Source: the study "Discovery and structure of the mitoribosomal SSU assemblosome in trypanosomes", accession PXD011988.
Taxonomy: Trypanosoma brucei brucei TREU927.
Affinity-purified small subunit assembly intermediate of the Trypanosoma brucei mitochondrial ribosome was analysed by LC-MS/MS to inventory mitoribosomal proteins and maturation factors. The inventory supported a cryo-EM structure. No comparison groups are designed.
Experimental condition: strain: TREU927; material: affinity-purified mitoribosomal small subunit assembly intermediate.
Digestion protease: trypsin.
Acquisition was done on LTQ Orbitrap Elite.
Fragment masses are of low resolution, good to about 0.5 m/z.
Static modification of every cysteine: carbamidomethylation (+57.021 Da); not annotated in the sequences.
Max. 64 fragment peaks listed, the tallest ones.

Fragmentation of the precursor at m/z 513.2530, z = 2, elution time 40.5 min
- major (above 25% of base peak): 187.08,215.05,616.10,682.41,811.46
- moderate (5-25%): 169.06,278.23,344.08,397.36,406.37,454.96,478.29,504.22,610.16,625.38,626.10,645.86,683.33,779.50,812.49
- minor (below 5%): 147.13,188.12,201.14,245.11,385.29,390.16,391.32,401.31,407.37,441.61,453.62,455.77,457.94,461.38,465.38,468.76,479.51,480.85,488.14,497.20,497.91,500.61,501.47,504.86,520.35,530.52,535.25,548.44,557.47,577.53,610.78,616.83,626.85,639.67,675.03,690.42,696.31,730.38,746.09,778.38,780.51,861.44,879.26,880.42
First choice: DVEGFSLMK (near certain)
Modified residues: none | Chemical formula: C45H72N10O15S | Monoisotopic mass: 1024.4899 Da | Error: +1.5 ppm
Marked peaks: 147.13 y1, 278.23 y2, 478.29 y4, 625.38 y5, 682.41 y6, 811.46 y7, 406.37 y7++, 215.05 b2, 344.08 b3, 730.38 b7-H2O, 861.44 b8-H2O, 187.08 a2, 504.22 precursor-H2O++, 683.33 y6 13C, 812.49 y7 13C